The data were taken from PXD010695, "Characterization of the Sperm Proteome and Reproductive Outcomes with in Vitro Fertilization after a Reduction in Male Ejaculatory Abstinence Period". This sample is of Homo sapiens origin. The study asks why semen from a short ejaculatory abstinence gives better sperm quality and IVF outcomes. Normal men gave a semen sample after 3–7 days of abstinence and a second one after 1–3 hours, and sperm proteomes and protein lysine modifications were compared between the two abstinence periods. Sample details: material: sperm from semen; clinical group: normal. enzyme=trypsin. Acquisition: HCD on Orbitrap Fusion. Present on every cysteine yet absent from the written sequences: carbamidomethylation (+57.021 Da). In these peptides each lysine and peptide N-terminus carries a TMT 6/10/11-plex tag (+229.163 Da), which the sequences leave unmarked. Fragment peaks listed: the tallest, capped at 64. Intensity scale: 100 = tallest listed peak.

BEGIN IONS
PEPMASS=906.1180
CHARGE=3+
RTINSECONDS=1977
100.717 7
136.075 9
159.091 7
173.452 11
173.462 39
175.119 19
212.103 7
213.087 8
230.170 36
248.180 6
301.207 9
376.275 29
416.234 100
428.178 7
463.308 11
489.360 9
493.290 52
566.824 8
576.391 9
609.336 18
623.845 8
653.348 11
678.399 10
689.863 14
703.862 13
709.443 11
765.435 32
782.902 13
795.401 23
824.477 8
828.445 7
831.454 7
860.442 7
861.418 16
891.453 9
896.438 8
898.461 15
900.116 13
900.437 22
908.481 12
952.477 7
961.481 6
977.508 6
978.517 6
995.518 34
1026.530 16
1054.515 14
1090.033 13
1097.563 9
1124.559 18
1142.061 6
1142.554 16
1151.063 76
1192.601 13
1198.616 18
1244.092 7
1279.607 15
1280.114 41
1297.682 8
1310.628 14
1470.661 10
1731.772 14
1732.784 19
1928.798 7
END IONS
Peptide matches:
- ADPKDFNCWESLGEAYLSR (0.99)
Molecular formula: C115[13C]8H184N28[15N]2O37S | Calculated monoisotopic mass: 2715.3368 Da | Bond coverage: 13 of 18 | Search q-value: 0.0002 | Source protein: Superkiller complex protein 3 (SKIC3, Q6PGP7)
Interpreted peaks: 136.075 -> Y immonium, 159.091 -> W immonium, 175.119 -> y1, 213.087 -> DP internal, 230.170 -> cleaved tag, 301.207 -> b1, 416.234 -> b2, 493.290 -> b5^2, 566.824 -> b6^2, 609.336 -> y5, 623.845 -> b7^2, 703.862 -> b8^2, 795.401 -> y7, 831.454 -> PKDFN internal, 861.418 -> b10^2, 891.453 -> y8-NH3, 900.116 -> precursor-H2O^3, 900.437 -> precursor-NH3^3, 908.481 -> y8, 952.477 -> b12-H2O^2, 961.481 -> b12^2, 977.508 -> y9-H2O, 978.517 -> y9-H2O isotope, 995.518 -> y9, 1054.515 -> b14^2, 1090.033 -> b15^2, 1124.559 -> y10, 1142.061 -> y17-H2O^2, 1142.554 -> y17-NH3^2, 1151.063 -> y17^2, 1310.628 -> y11, 1470.661 -> y12, 1731.772 -> y14, 1732.784 -> y14 isotope
Probable co-eluting peptide: SLTFSPDSQLLVTASDDGYIK/3 at m/z 905.82, with 376.275 -> y1, 489.360 -> y2, 678.399 -> b4, 709.443 -> y4, 765.435 -> b5, 824.477 -> y5, 1026.530 -> y7, 1097.563 -> y8, 1192.601 -> b9, 1198.616 -> y9, 1297.682 -> y10